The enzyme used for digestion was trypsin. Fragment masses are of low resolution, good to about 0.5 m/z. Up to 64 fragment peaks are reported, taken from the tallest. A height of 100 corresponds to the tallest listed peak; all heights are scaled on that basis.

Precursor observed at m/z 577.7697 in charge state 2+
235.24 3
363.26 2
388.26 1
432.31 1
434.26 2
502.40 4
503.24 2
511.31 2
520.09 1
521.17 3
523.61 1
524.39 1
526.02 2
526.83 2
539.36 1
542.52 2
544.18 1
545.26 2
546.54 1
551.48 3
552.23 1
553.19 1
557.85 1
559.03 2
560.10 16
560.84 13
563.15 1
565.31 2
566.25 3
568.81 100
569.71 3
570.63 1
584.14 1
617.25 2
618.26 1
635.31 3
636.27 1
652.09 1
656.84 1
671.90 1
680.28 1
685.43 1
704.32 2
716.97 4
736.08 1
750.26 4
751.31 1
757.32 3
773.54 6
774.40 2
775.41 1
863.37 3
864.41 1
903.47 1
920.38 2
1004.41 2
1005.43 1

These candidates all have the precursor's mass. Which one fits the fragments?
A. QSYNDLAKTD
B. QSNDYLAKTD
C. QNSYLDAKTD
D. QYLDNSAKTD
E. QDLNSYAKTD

D - QYLDNSAKTD. The b and y ion matches total 6 for A, 5 for B, 5 for C, 11 for D and 6 for E.

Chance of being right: 99%
Peak assignments: 235.24 is y2; 363.26 is y3; 521.17 is y5; 635.31 is y6; 750.26 is y7; 863.37 is y8; 1004.41 is b9-NH3; 568.81 is parent-H2O^2; 636.27 is y6+i; 751.31 is y7+i; 864.41 is y8+i; 1005.43 is b9-NH3+i